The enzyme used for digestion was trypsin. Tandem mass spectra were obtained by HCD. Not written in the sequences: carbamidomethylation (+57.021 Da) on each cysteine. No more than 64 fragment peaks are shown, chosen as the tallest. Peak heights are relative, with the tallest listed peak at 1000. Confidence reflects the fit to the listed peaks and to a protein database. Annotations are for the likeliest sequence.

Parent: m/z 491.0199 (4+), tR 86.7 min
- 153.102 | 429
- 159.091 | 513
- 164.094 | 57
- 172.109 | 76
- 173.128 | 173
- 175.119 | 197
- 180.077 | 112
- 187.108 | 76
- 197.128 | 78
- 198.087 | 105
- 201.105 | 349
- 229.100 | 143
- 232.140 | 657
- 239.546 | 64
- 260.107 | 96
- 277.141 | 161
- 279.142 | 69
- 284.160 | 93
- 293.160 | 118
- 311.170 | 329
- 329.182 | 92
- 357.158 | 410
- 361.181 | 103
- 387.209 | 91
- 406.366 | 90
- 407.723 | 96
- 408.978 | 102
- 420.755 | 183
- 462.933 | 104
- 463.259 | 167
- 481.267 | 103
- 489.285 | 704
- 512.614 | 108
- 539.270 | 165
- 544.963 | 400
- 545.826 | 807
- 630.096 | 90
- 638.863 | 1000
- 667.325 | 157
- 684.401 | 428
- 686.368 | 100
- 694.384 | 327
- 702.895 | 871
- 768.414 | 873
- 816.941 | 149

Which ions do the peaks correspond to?
y1	175.12
y2	232.14
y3	361.18
y6	684.40
y7^2	420.76
y8^2	489.29
y9^2	545.83
y10^2	638.86
y11^2	702.90
y12^2	768.41
y12^3	512.61
y13^2	816.94
y13^3	544.96
b3	329.18
y11-17^2	694.38
b2-18	198.09
b3-18	311.17
b6-18	667.33
int. PM-28	201.11
int. PM	229.10
int. MQ	260.11
int. PMQ	357.16
immonium W	159.09

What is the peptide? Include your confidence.
1. QSLPMQWLHRPLLEGR (secure)

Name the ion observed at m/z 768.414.
Assignment for m/z 768.414: y12^2, i.e. the last 12 residues (MQWLHRPLLEGR), charge 2+.

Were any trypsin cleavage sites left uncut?
Missed sites: 0.